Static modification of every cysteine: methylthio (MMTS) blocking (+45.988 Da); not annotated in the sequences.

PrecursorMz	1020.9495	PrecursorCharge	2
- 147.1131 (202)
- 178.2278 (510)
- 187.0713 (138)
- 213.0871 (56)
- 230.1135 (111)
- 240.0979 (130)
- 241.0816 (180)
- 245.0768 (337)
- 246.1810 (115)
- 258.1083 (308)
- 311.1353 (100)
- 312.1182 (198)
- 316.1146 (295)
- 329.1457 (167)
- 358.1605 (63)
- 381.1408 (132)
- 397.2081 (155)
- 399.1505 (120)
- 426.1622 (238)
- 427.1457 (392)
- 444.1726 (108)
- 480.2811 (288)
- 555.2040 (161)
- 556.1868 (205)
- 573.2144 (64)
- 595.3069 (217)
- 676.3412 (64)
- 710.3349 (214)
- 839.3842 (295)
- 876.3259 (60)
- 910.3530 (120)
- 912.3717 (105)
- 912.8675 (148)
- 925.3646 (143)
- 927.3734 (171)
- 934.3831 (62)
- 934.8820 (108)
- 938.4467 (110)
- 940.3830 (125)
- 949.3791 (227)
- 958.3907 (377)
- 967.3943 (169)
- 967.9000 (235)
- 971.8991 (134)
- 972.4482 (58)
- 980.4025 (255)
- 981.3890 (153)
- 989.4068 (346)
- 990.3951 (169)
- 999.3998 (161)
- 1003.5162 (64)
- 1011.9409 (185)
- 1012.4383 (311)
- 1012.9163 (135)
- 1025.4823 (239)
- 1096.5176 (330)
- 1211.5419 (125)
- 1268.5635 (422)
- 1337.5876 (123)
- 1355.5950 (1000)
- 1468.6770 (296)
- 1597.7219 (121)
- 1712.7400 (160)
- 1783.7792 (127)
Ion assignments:
| m/z | ion |
|---|---|
| 147.1131 | y1 +K |
| 246.1810 | y2 +V |
| 480.2811 | y4 +SF |
| 595.3069 | y5 +D |
| 710.3349 | y6 +D |
| 839.3842 | y7 +E |
| 938.4467 | y8 +V |
| 1025.4823 | y9 +S |
| 1096.5176 | y10 +A |
| 1211.5419 | y11 +D |
| 1268.5635 | y12 +G |
| 1355.5950 | y13 +S |
| 1468.6770 | y14 +L |
| 1597.7219 | y15 +E |
| 1712.7400 | y16 +D |
| 1783.7792 | y17 +A |
| 258.1083 | b2 +QE |
| 329.1457 | b3 +A |
| 444.1726 | b4 +D |
| 573.2144 | b5 +E |
| 1337.5876 | y13-H2O |
| 240.0979 | b2-H2O |
| 241.0816 | b2-NH3 |
| 311.1353 | b3-H2O |
| 312.1182 | b3-NH3 |
| 426.1622 | b4-H2O |
| 427.1457 | b4-NH3 |
| 555.2040 | b5-H2O |
| 556.1868 | b5-NH3 |
| 927.3734 | b9-H2O |
| 230.1135 | a2 |
| 1011.9409 | parent-H2O++ |
| 1012.4383 | parent-NH3++ |
| 187.0713 | int AD |
| 245.0768 | int DE |
| 316.1146 | int EAD |
| 358.1605 | int DEL |
Top hit: QEADELSGDASVEDDSFVK - 0.99
Chemical formula: C84H129N21O38
Monoisotopic mass: 2039.8807 Da
Share of listed intensity explained: 65%
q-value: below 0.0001
From protein: SAFB-like transcription modulator (Sltm, Q8CH25)
Protein positions: 87-105
Taxon: Mus musculus
Measured neutral mass: 2039.884 Da
Order not fixed by the main ion series: Q1-E2, S16-F17

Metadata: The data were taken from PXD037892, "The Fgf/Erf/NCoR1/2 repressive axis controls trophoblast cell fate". Organism(s): Mus musculus. The sample: strain: TSGFP trophoblast stem cell line; material: trophoblast stem cells; genotype: Tbl1x-3xFlag overexpression; treatment: PD0325901; dose: 3 µM; extract: anti-FLAG co-immunoprecipitation of nuclear extract, on-bead digest; method: Orbitrap Fusion Lumos. Digestion protease: trypsin. Fragmented using HCD.